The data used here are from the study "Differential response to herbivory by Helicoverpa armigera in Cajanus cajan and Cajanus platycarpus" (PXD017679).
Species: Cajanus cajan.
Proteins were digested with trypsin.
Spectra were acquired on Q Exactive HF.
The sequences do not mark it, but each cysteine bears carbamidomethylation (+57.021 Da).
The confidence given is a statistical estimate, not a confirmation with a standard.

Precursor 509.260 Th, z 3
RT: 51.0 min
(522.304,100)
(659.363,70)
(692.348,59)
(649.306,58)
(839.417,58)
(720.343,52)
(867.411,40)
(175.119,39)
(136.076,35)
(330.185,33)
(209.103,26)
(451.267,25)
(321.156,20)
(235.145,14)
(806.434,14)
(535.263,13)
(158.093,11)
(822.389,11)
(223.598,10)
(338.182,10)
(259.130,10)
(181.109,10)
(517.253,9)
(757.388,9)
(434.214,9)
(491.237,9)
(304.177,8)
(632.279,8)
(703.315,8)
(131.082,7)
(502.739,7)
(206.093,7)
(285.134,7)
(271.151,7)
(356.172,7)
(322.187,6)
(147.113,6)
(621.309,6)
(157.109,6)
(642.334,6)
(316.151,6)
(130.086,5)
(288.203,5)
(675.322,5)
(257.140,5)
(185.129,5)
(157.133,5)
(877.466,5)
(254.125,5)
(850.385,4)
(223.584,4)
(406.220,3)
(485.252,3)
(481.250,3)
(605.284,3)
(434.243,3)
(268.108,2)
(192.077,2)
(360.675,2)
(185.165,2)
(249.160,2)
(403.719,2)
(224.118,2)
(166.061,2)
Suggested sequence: RNYTNAFHALYR [very strong]
PTMs: none | Explained intensity: 87% | Bonds covered: 10 of 11 | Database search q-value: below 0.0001 | Observed mass: 1524.758 Da | Order taken from the database: R1-N2
Labelled peaks:
m/z 136.076: imm. Y
m/z 157.109: y_1-H2O+
m/z 157.133: int(AL-CO)
m/z 158.093: y_1-NH3+
m/z 175.119: y_1+
m/z 181.109: int(HA-CO)
m/z 185.129: int(AL)
m/z 209.103: int(HA)
m/z 254.125: b_2-NH3+
m/z 257.140: int(FH-CO)
m/z 259.130: b_4-H2O++
m/z 271.151: b_2+
m/z 285.134: int(FH)
m/z 316.151: b_5-H2O++
m/z 321.156: y_2-NH3+
m/z 322.187: int(HAL)
m/z 330.185: y_5++
m/z 338.182: y_2+
m/z 356.172: int(AFH)
m/z 360.675: b_6++
m/z 403.719: y_6++
m/z 406.220: a_3+
m/z 434.214: b_3+
m/z 434.243: y_3-NH3+
m/z 451.267: y_3+
m/z 485.252: int(HALY)
m/z 502.739: b_8++
m/z 517.253: b_4-H2O+
m/z 522.304: y_4+
m/z 535.263: b_4+
m/z 621.309: a_5+
m/z 632.279: b_5-NH3+
m/z 642.334: y_5-NH3+
m/z 649.306: b_5+
m/z 659.363: y_5+
m/z 692.348: a_6+
m/z 703.315: b_6-NH3+
m/z 720.343: b_6+
m/z 806.434: y_6+
m/z 839.417: a_7+
m/z 850.385: b_7-NH3+
m/z 867.411: b_7+
m/z 877.466: y_7+